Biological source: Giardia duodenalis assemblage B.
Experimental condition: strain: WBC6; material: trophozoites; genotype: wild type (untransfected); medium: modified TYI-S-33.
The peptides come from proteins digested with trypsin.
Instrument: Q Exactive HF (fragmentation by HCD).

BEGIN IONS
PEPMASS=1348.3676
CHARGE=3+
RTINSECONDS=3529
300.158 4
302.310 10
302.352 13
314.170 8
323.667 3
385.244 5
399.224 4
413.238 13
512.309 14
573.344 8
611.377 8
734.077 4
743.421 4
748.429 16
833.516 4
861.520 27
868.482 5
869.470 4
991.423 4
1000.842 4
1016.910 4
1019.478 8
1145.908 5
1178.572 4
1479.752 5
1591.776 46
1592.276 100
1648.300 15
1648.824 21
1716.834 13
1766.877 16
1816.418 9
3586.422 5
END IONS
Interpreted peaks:
- 573.344: y4
- 1591.776: y28^2
- 1716.834: y30^2 +HL
- 314.170: b3 +AEI
- 413.238: b4 +V
- 512.309: b5 +V
- 611.377: b6 +V
- 748.429: b7 +H
- 861.520: b8 +L
- 385.244: a4
- 833.516: a8
- 1592.276: y28^2+i
Rank 1: AEIVVVHLPQGTSFLTSLNPEGNLLEEPIC(cam)PDELRR
Estimated confidence: possible
Neutral mass: 4042.081 Da